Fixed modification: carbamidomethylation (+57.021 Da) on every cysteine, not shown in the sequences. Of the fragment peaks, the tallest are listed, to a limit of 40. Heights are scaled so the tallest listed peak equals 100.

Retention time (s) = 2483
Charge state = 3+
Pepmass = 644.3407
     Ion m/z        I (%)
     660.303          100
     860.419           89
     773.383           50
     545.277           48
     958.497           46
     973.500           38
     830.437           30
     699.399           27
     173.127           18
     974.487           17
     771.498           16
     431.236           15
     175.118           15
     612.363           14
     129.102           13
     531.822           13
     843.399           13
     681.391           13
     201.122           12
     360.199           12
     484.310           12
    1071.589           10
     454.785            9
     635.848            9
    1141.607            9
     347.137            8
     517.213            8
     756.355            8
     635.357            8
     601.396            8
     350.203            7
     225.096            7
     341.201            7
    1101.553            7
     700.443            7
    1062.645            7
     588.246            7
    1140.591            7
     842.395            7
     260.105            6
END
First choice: KLEIQSMQLSLDNANAR
Assignment confidence: 0.99
Modified residues: none
Monoisotopic mass: 1929.9942 Da
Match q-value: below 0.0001
Neutral mass: 1930.000 Da
Stretches of unproven order: K1-I4, N15-A16
Fragment ions:
int. LS-CO 173.127
y1 175.118
int. LS 201.122
int. MQ 260.105
b6-H2O²⁺ 341.201
int. QSM 347.137
b6²⁺ 350.203
y3 360.199
y4 431.236
b4 484.310
y5 545.277
b5 612.363
y6 660.303
b6-H2O 681.391
b6 699.399
y7-NH3 756.355
y7 773.383
b7 830.437
y8-H2O 842.395
y8-NH3 843.399
y8 860.419
b8 958.497
y9 973.500
b9 1071.589
y10 1101.553
b10-H2O 1140.591

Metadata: The sample material stems from Caenorhabditis elegans. Experimental condition: material: embryos; treatment: heat stress (26 °C); extract: GFP-Trap immunoprecipitation. Digestion: trypsin. Spectra were recorded on Orbitrap Exploris 480 using HCD fragmentation.